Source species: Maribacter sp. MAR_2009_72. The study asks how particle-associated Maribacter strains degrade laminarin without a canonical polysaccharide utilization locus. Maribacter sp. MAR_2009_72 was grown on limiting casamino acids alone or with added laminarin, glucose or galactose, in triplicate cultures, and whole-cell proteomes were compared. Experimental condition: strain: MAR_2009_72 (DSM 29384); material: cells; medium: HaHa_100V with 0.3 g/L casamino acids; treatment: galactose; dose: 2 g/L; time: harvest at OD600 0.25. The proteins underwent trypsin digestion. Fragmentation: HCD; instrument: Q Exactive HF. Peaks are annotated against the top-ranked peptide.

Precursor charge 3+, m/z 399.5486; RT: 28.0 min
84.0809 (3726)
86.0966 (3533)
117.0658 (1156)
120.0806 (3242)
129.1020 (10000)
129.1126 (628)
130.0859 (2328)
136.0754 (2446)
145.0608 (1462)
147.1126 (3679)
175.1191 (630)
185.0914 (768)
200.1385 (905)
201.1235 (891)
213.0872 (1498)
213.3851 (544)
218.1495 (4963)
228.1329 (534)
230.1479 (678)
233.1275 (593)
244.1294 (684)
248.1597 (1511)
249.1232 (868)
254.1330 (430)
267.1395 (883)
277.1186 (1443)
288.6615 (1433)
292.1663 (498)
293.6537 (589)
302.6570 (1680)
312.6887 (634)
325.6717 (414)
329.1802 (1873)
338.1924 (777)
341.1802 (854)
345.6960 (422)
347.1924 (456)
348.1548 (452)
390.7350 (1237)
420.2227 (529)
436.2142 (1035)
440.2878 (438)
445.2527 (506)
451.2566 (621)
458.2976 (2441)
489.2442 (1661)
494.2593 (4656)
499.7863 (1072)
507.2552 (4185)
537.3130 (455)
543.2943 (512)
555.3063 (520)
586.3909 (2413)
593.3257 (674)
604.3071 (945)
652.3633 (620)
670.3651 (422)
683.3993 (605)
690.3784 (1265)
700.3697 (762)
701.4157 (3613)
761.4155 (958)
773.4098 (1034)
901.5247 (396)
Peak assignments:
84.0809	immonium K-NH3
117.0658	a2
120.0806	immonium F
129.1020	y1-H2O
130.0859	y1-NH3
136.0754	immonium Y
145.0608	b2
147.1126	y1
200.1385	y2-H2O
201.1235	y2-NH3
218.1495	y2
249.1232	internal FE-CO
254.1330	b5(2+)
277.1186	internal FE
292.1663	internal YK
293.6537	b6-H2O(2+)
302.6570	b6(2+)
329.1802	y3-H2O
345.6960	y6(2+)
347.1924	y3
348.1548	internal FEA
420.2227	internal GYKA
436.2142	b4
445.2527	y8(2+)
489.2442	b5-H2O
494.2593	y4
507.2552	b5
555.3063	y10(2+)
593.3257	y5
604.3071	b6
690.3784	y6
761.4155	y7
Call: SGYKAPVFEAK
Est. probability: 0.99
Close rivals: none found
PTMs: none
Chemical formula: C56H85N13O16
Precursor mass error: +0.2 ppm
Matched intensity: 65%
Backbone bonds with an ion: 10 of 10
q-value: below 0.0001
Measured neutral mass: 1195.624 Da
Residues whose order the peaks leave open: none